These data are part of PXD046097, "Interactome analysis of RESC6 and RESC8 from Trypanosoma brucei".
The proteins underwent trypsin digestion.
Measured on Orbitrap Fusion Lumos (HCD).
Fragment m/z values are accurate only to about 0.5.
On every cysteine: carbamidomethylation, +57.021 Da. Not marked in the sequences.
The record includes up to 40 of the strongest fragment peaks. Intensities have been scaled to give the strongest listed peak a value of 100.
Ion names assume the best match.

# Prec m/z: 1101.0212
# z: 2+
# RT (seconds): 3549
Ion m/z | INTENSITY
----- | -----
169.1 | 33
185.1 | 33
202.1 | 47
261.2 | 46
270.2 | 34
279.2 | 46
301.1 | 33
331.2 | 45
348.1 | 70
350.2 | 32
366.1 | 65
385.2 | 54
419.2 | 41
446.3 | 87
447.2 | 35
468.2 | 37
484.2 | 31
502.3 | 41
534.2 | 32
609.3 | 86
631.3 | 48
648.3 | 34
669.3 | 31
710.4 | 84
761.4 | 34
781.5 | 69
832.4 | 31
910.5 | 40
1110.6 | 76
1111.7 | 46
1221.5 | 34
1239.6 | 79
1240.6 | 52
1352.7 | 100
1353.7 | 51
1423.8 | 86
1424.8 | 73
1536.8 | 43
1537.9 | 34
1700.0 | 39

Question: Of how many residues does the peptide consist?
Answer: 20 residues in total.

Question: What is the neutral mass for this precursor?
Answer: It comes to 2200.028 Da, via (m/z − 1.00728) × 2.

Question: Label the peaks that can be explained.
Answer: 185.1 [b2-NH3], 202.1 [b2], 261.2 [y2], 446.3 [y4], 447.2 [y4 isotope], 484.2 [b5-H2O], 502.3 [b5], 609.3 [y5], 648.3 [b6-NH3], 710.4 [y6], 761.4 [b7-NH3], 781.5 [y7], 832.4 [b8-NH3], 910.5 [y8], 1110.6 [y10], 1111.7 [y10 isotope], 1239.6 [y11], 1240.6 [y11 isotope], 1352.7 [y12], 1353.7 [y12 isotope], 1423.8 [y13], 1424.8 [y13 isotope], 1536.8 [y14], 1537.9 [y14 isotope], 1700.0 [y15]

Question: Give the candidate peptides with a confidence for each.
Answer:
1) NSNGEYLALESLEATYGQNK, 99%

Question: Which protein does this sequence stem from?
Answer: Fatty acyl CoA synthetase, putative (Tb10.70.4200, Q38BS1), residues 566 to 585.